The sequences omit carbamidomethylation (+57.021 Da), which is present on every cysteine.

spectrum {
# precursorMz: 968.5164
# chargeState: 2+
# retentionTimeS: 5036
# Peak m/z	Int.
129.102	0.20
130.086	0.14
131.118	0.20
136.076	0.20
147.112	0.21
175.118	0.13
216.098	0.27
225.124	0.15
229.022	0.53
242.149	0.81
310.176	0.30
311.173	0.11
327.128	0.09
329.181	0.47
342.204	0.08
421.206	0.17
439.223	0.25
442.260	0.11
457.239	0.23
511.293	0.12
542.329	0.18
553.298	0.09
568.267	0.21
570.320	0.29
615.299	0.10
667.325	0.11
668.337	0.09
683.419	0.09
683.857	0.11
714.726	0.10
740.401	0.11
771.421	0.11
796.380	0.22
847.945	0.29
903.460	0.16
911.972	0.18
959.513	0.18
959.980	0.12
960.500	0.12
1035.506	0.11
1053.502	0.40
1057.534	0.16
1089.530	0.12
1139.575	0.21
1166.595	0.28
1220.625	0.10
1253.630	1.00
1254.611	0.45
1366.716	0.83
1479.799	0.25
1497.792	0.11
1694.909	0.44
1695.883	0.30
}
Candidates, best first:
- LQSQLLSLEKEVEEYK - about even, 50%
- LQSQLLSIEKEVEEYK - about even, 50%
Observed mass: 1935.018 Da
Annotated peaks (top candidate):
  1253.630 y10
  1366.716 y11
  242.149 b2
  329.181 b3
  1694.909 y14
  1053.502 y8
  310.176 y2
  570.320 b5
  847.945 y14++
  1166.595 y9
  216.098 internal-QS
  439.223 y3
  1479.799 y12
  457.239 b4
  796.380 y6
  568.267 y4
  147.112 y1
  129.102 y1-H2O
  136.076 immonium Y
  959.513 p-H2O++
  911.972 y15++
  542.329 a5
  421.206 y3-H2O
  903.460 y15-NH3++
  225.124 b2-NH3
  130.086 y1-NH3
  1497.792 b13
  667.325 y5
  683.857 y11++
  311.173 b3-H2O
  740.401 y12++
  1035.506 y8-H2O
  553.298 b5-NH3
  683.419 b6

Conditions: Sample: Homo sapiens. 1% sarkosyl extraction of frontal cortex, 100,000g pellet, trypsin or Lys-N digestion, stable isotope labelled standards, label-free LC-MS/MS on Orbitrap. Sample conditions: material: frontal cortex; clinical group: Alzheimer's disease. Enzyme used for proteolysis: trypsin. How were the spectra acquired? On Orbitrap Eclipse, using HCD.